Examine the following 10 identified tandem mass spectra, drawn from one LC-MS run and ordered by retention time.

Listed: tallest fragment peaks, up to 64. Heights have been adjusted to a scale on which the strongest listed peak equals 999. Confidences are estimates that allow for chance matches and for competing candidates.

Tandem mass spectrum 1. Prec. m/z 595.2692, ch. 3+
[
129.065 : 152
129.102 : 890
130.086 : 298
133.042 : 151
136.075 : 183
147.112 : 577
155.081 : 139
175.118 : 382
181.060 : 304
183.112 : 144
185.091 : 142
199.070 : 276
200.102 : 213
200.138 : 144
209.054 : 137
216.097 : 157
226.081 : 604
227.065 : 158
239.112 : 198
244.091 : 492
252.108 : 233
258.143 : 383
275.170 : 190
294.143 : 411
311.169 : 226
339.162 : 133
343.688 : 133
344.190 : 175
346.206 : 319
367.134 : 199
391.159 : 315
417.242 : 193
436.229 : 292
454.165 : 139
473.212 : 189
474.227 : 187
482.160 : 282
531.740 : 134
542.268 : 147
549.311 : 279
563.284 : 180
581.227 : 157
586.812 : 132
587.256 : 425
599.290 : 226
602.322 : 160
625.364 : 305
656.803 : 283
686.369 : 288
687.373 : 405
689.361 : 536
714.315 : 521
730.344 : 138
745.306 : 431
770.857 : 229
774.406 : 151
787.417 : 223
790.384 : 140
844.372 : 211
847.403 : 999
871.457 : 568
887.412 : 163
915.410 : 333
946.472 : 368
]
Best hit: ENLDDGGHVGGMNAAAQK (0.90)
Modified residues: none
Precursor mass error: -5.5 ppm
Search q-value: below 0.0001
Taxon: Sparus aurata
Identified fragments:
m/z 147.112: y1
m/z 275.170: y2
m/z 346.206: y3
m/z 417.242: y4
m/z 602.322: y6
m/z 790.384: y8
m/z 847.403: y9
m/z 946.472: y10
m/z 542.268: y11(2+)
m/z 599.290: y13(2+)
m/z 656.803: y14(2+)
m/z 714.315: y15(2+)
m/z 770.857: y16(2+)
m/z 244.091: b2
m/z 129.102: y1-H2O
m/z 130.086: y1-NH3
m/z 258.143: y2-NH3
m/z 226.081: b2-H2O
m/z 227.065: b2-NH3
m/z 339.162: b3-H2O
m/z 216.097: a2
m/z 252.108: GGH internal
m/z 367.134: DGGH internal

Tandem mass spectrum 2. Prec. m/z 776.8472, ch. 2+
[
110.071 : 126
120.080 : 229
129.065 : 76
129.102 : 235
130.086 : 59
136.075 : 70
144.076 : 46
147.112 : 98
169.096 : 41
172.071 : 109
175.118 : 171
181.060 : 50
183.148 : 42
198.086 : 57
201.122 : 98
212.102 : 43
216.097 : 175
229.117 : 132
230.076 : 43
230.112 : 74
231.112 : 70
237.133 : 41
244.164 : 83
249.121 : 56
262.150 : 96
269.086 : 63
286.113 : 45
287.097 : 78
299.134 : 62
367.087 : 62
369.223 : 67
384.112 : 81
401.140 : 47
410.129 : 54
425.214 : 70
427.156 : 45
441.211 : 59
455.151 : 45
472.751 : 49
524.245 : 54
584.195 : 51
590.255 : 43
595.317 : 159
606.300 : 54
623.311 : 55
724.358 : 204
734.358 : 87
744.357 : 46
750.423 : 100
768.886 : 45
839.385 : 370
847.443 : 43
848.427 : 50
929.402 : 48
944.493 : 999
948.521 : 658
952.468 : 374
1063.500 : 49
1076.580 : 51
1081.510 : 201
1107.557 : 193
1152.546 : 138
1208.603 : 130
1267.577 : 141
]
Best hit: NGNDAEIDEGLYSR (0.99)
Modified residues: none
Precursor mass error: -0.2 ppm
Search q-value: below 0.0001
Taxon: Sparus aurata
Identified fragments:
m/z 175.118: y1
m/z 262.150: y2
m/z 425.214: y3
m/z 595.317: y5
m/z 724.358: y6
m/z 839.385: y7
m/z 952.468: y8
m/z 1081.510: y9
m/z 1152.546: y10
m/z 1267.577: y11
m/z 172.071: b2
m/z 286.113: b3
m/z 401.140: b4
m/z 1063.500: y9-H2O
m/z 269.086: b3-NH3
m/z 384.112: b4-NH3
m/z 455.151: b5-NH3
m/z 584.195: b6-NH3
m/z 144.076: a2
m/z 287.097: GND internal
m/z 136.075: Y immonium

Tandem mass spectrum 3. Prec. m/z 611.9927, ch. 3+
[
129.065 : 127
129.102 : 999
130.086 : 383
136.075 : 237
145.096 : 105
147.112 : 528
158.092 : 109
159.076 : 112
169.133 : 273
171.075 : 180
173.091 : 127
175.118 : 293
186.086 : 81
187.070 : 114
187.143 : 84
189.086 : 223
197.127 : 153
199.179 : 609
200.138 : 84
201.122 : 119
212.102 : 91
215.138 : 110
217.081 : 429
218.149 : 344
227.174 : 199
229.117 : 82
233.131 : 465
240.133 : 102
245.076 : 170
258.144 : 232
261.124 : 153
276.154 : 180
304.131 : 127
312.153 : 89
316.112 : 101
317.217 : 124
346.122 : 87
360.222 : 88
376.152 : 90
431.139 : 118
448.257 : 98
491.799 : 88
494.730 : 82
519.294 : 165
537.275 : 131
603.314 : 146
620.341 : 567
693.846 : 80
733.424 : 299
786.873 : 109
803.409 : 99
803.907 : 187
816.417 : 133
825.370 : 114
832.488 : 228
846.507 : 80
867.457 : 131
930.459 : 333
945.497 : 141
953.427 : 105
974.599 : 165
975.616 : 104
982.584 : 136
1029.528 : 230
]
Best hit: TDEQKKEELLTAMVAK (0.99)
Modified residues: none
Precursor mass error: +0.5 ppm
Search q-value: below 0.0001
Taxon: Sparus aurata
Identified fragments:
m/z 147.112: y1
m/z 218.149: y2
m/z 317.217: y3
m/z 448.257: y4
m/z 519.294: y5
m/z 620.341: y6
m/z 733.424: y7
m/z 846.507: y8
m/z 217.081: b2
m/z 346.122: b3
m/z 494.730: b8(2+)
m/z 129.102: y1-H2O
m/z 130.086: y1-NH3
m/z 200.138: y2-H2O
m/z 201.122: y2-NH3
m/z 603.314: y6-NH3
m/z 189.086: a2
m/z 304.131: TAM internal

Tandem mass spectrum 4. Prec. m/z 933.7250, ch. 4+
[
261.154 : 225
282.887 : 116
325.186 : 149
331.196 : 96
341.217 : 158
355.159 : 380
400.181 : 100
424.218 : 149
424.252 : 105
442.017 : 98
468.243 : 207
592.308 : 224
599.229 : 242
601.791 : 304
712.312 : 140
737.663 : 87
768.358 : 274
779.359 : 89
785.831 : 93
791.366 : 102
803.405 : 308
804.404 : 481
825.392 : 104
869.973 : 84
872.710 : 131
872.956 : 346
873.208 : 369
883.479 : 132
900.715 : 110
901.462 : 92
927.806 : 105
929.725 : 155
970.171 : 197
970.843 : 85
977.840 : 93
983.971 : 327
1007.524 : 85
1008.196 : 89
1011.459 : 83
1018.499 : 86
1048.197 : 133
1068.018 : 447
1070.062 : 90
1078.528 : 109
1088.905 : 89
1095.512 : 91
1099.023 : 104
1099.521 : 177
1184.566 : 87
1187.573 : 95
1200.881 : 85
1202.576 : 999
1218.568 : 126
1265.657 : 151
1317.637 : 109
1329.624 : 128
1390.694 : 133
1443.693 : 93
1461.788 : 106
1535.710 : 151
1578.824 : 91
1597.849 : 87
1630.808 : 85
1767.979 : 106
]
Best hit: DEPQEIIKPVPITHPAPSSTYTKPSSQPNPAYNK (0.90)
Modified residues: none
Precursor mass error: -3.6 ppm
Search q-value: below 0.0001
Taxon: Sparus aurata
Identified fragments:
m/z 261.154: y2
m/z 424.218: y3
m/z 592.308: y5
m/z 803.405: y7
m/z 1018.499: y9
m/z 1202.576: y11
m/z 601.791: y11(2+)
m/z 983.971: y18(2+)
m/z 1068.018: y20(2+)
m/z 1007.524: y28(3+)
m/z 872.710: y32(4+)
m/z 599.229: b5
m/z 712.312: b6
m/z 825.392: b7
m/z 1597.849: b14
m/z 883.479: b16(2+)
m/z 1265.657: b23(2+)
m/z 1184.566: y11-H2O
m/z 468.243: b8-H2O(2+)
m/z 355.159: EPQ internal
m/z 400.181: PSSQ internal
m/z 872.956: y32(4+) isotope
m/z 873.208: y32(4+) 2nd isotope

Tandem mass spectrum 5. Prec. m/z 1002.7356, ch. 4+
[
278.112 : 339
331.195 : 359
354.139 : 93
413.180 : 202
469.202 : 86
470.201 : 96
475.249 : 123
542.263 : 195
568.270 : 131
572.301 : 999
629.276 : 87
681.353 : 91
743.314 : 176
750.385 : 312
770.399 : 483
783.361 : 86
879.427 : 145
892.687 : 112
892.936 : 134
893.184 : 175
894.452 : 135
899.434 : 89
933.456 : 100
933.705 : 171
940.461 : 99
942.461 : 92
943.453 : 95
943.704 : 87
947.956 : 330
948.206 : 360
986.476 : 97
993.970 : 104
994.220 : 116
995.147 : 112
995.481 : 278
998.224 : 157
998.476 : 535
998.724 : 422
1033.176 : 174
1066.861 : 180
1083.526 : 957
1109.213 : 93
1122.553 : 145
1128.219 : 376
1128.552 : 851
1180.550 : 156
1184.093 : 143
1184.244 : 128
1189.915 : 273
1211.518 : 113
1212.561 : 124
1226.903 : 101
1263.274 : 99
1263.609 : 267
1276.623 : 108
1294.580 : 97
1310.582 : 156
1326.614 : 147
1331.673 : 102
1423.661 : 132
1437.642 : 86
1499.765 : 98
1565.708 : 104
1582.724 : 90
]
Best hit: GYGYGQGAGTLSTDKGESLGITHEEPAPHRPTSNPNPSK (0.90)
Modified residues: none
Precursor mass error: +2.2 ppm
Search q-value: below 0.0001
Taxon: Sparus aurata
Identified fragments:
m/z 331.195: y3
m/z 1331.673: y12
m/z 1499.765: y14
m/z 750.385: y14(2+)
m/z 879.427: y16(2+)
m/z 947.956: y17(2+)
m/z 998.476: y18(2+)
m/z 1083.526: y20(2+)
m/z 1276.623: y24(2+)
m/z 995.147: y28(3+)
m/z 1109.213: y32(3+)
m/z 1128.219: y33(3+)
m/z 1189.915: y35(3+)
m/z 933.456: y36(4+)
m/z 1263.274: y37(3+)
m/z 278.112: b3
m/z 1294.580: b26-H2O(2+)
m/z 998.224: p-H2O(4+)
m/z 933.705: y36(4+) isotope
m/z 995.481: y28(3+) isotope
m/z 1128.552: y33(3+) isotope
m/z 1263.609: y37(3+) isotope

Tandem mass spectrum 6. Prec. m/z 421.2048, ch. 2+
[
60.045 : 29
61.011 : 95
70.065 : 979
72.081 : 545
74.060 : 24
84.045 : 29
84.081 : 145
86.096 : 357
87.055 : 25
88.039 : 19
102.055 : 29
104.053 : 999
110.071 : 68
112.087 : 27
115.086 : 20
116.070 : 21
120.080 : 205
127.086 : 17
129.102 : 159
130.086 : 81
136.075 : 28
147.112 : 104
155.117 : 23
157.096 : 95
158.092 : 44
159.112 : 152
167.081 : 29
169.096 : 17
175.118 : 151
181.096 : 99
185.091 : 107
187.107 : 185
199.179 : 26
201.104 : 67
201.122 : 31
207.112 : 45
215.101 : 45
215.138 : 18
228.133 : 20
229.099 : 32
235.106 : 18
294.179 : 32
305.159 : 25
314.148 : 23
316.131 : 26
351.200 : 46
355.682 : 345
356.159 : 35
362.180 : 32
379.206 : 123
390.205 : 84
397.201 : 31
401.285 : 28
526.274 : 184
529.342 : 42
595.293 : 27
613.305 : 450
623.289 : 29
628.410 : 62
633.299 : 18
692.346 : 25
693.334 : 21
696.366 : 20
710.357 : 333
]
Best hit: MPSFGFR (0.99)
Modified residues: none
Precursor mass error: -0.2 ppm
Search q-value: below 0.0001
Taxon: Sparus aurata
Identified fragments:
m/z 175.118: y1
m/z 379.206: y3
m/z 526.274: y4
m/z 613.305: y5
m/z 710.357: y6
m/z 355.682: y6(2+)
m/z 229.099: b2
m/z 316.131: b3
m/z 158.092: y1-NH3
m/z 305.159: y2-NH3
m/z 362.180: y3-NH3
m/z 595.293: y5-H2O
m/z 692.346: y6-H2O
m/z 693.334: y6-NH3
m/z 201.104: a2
m/z 157.096: PS-CO internal
m/z 167.081: PS-H2O internal
m/z 185.091: PS internal
m/z 207.112: SF-CO internal
m/z 235.106: SF internal
m/z 60.045: S immonium
m/z 70.065: P immonium
m/z 104.053: M immonium
m/z 112.087: R-NH3 immonium
m/z 120.080: F immonium

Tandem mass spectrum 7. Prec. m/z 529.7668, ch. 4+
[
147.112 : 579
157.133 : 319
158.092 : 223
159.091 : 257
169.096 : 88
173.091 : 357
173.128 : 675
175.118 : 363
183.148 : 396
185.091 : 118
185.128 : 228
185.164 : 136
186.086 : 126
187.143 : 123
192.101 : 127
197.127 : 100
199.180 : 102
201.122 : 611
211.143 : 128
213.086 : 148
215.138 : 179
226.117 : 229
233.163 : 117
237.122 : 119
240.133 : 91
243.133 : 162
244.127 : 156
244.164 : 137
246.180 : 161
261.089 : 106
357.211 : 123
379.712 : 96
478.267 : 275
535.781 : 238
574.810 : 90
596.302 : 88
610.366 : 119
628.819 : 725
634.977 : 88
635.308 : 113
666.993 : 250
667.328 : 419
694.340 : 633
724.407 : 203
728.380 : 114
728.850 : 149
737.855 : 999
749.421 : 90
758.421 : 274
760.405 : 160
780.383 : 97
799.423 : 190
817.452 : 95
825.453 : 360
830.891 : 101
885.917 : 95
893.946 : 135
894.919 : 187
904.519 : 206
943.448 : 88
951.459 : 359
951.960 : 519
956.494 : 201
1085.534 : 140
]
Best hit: TALDKIEEMEMTNNHLVK (0.90)
Modified residues: none
Precursor mass error: +1.9 ppm
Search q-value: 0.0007
Taxon: Sparus aurata
Identified fragments:
m/z 147.112: y1
m/z 246.180: y2
m/z 610.366: y5
m/z 724.407: y6
m/z 825.453: y7
m/z 956.494: y8
m/z 1085.534: y9
m/z 173.091: b2

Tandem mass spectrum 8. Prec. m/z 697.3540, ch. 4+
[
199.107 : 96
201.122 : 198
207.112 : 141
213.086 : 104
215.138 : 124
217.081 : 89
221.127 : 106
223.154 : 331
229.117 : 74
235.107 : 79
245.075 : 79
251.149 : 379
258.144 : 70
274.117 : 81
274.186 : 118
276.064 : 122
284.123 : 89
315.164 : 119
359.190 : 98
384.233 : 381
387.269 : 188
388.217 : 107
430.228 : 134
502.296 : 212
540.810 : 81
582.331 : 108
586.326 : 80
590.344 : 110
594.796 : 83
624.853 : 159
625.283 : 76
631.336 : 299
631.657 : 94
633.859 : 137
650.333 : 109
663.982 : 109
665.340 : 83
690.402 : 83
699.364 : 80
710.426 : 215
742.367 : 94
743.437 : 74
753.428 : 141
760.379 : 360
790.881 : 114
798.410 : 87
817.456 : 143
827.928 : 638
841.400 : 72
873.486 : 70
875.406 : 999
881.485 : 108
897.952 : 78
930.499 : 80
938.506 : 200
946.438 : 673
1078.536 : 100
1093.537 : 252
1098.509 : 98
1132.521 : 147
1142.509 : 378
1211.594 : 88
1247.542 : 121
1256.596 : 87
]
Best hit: RVQPTKPTTAVSLC(cam)DWADEEDIVR (0.90)
Modified residues: carbamidomethylation on C14
Precursor mass error: +5.9 ppm
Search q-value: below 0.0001
Taxon: Sparus aurata
Identified fragments:
m/z 274.186: y2
m/z 387.269: y3
m/z 502.296: y4
m/z 631.336: y5
m/z 760.379: y6
m/z 875.406: y7
m/z 946.438: y8
m/z 1132.521: y9
m/z 1247.542: y10
m/z 384.233: b3
m/z 582.331: b5
m/z 710.426: b6
m/z 540.810: b10(2+)
m/z 590.344: b11(2+)
m/z 633.859: b12(2+)
m/z 690.402: b13(2+)
m/z 827.928: b15(2+)
m/z 742.367: y6-H2O
m/z 624.853: b12-H2O(2+)
m/z 199.107: PT internal
m/z 201.122: SL internal
m/z 217.081: DE-CO internal
m/z 229.117: DI internal
m/z 245.075: DE internal
m/z 258.144: AVS internal
m/z 276.064: C(cam)D internal
m/z 359.190: TAVS internal

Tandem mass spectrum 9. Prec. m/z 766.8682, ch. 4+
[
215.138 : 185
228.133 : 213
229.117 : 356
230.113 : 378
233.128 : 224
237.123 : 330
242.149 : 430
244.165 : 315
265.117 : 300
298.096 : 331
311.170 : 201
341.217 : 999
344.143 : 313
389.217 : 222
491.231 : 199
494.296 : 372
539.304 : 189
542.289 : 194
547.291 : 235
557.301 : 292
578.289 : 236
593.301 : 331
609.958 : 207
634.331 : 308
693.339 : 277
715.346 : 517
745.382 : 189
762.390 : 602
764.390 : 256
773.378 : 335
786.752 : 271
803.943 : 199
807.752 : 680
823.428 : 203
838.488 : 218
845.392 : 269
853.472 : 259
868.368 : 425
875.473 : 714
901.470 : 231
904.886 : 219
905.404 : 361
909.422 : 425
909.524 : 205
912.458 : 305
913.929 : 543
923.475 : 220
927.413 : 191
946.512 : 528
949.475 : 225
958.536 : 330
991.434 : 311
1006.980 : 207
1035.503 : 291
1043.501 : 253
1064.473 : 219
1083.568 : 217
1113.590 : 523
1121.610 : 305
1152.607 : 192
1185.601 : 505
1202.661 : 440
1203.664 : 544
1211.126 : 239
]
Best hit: HC(cam)QTLGGNLASVHSFDEQHAIQSMIQR (0.99)
Modified residues: carbamidomethylation on C2
Precursor mass error: +1.1 ppm
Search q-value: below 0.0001
Identified fragments:
m/z 634.331: y5
m/z 762.390: y6
m/z 875.473: y7
m/z 946.512: y8
m/z 1083.568: y9
m/z 542.289: y9(2+)
m/z 913.929: y15(2+)
m/z 1006.980: y17(2+)
m/z 298.096: b2
m/z 868.368: b8
m/z 491.231: b9(2+)
m/z 927.413: b17(2+)
m/z 991.434: b18(2+)
m/z 228.133: LGG internal

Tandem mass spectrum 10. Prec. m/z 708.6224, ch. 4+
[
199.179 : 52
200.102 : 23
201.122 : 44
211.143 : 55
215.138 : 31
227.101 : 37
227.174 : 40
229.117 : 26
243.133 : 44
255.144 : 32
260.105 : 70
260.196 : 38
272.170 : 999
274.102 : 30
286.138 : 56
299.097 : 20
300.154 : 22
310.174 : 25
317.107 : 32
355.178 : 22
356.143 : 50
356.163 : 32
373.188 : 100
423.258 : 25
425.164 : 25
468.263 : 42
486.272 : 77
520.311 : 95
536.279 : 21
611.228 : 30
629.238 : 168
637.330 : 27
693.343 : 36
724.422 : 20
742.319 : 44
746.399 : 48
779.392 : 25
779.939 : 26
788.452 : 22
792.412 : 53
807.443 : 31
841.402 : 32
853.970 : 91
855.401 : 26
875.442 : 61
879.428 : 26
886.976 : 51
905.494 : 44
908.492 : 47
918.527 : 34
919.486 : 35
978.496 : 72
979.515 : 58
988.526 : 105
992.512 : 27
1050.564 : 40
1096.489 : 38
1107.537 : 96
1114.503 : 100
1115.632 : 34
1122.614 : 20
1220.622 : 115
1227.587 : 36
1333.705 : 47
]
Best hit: QMLLPEESADLLLEAQAATGHIIDPR (0.90)
Modified residues: none
Precursor mass error: +2.5 ppm
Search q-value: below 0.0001
Taxon: Sparus aurata
Identified fragments:
m/z 272.170: y2
m/z 807.443: y7
m/z 908.492: y8
m/z 1050.564: y10
m/z 746.399: y14(2+)
m/z 260.105: b2
m/z 373.188: b3
m/z 486.272: b4
m/z 841.402: b7
m/z 1114.503: b10
m/z 1227.587: b11
m/z 255.144: y2-NH3
m/z 355.178: b3-H2O
m/z 356.163: b3-NH3
m/z 468.263: b4-H2O
m/z 1096.489: b10-H2O
m/z 199.179: LL-CO internal
m/z 200.102: AQ internal
m/z 201.122: DL-CO internal
m/z 211.143: LP internal
m/z 215.138: LE-CO internal
m/z 227.101: PE internal
m/z 227.174: LL internal
m/z 229.117: DL internal
m/z 243.133: LE internal
m/z 274.102: SAD internal
m/z 300.154: ADL internal
m/z 356.143: PEE internal
m/z 629.238: PEESAD internal

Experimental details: This one is from Sparus aurata. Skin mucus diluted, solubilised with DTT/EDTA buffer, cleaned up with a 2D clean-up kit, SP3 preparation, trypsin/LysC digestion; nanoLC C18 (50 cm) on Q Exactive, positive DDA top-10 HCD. Enzyme: trypsin. The instrument used was Q Exactive.